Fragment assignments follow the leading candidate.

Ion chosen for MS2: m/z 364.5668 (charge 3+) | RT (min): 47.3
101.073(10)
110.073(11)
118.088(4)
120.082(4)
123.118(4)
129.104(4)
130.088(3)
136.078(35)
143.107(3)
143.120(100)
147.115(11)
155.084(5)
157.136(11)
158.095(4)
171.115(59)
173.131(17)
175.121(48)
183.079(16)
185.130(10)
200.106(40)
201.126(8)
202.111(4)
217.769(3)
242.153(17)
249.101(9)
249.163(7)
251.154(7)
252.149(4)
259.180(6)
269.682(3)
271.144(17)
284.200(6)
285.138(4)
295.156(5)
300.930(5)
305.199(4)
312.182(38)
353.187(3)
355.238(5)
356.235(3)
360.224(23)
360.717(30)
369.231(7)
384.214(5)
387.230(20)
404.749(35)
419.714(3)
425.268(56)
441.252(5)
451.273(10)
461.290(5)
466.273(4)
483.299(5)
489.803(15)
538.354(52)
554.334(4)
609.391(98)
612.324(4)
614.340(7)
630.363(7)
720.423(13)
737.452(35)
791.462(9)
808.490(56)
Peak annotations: y1+ 175.121; y2+ 312.182; y3+ 425.268; y4+ 538.354; y4++ 269.682; y5+ 609.391; y5++ 305.199; y6+ 737.452; y6++ 369.231; y7+ 808.490; y7++ 404.749; y8++ 461.290; y9++ 489.803; b2+ 171.115; b3+ 284.200; b4+ 355.238; b5+ 483.299; b6+ 554.334; y1-NH3+ 158.095; y2-NH3+ 295.156; y6-NH3+ 720.423; y6-NH3++ 360.717; y7-NH3+ 791.462; b5-NH3+ 466.273; a2+ 143.120; int IA-CO 157.136; int IA 185.130; int AQ 200.106; int GIA 242.153; int LH 251.154; int AQA 271.144; imm(Q) 101.073; imm(H) 110.073
Suggested sequence: LGIAQALLHR [0.99]
PTMs: none
Theoretical neutral mass: 1090.6611 Da
Error: +16.0 ppm
Explained intensity: 77%
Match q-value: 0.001
Observed mass: 1090.679 Da

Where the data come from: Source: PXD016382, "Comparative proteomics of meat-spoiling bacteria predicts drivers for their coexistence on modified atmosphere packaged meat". Sample conditions: material: bacterial cells; medium: meat simulation medium; time: exponential growth phase. Protease used: trypsin. Acquisition details: instrument Q Exactive HF-X, fragmentation HCD.